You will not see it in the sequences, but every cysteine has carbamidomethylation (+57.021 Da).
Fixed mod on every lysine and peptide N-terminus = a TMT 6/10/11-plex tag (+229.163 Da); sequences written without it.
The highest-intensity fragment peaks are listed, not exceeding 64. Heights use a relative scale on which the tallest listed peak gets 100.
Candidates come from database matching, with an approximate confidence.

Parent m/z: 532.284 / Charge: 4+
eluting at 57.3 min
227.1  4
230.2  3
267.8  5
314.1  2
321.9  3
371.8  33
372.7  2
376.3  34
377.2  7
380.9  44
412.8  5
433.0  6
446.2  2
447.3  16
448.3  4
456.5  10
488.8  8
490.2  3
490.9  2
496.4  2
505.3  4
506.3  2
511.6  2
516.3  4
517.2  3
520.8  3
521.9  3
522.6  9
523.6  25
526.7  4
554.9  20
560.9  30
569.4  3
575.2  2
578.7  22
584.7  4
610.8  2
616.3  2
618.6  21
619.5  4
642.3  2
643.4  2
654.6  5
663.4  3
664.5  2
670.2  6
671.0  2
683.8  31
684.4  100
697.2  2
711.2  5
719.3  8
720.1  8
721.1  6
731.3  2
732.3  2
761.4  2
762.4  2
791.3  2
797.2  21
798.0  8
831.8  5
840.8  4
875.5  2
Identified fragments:
  376.3 y1+
  447.3 y2+
  663.4 y4+
  380.9 y5++
  618.6 b8++
  683.8 b9++
  456.5 b9+++
  797.2 b11++
  516.3 y3-H2O+
  554.9 b12-H2O+++ or b12-NH3+++
  560.9 b7++ or b12+++
  377.2 y1+ 13C
  448.3 y2+ 13C
  664.5 y4+ 13C
Top candidate: ELFQHVHDMPESAK, very strong
Mods: only the fixed ones
Source protein: Rho GTPase-activating protein 19 (ARHGAP19, Q14CB8)
Location: 375-388
Species: Homo sapiens
Neutral mass: 2125.107 Da

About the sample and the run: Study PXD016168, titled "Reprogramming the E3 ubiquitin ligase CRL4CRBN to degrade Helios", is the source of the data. Source species: Homo sapiens. The protease here was trypsin. The fragmentation method was CID, and the measurements were made on Orbitrap Fusion Lumos. Fragment m/z values are accurate only to about 0.5.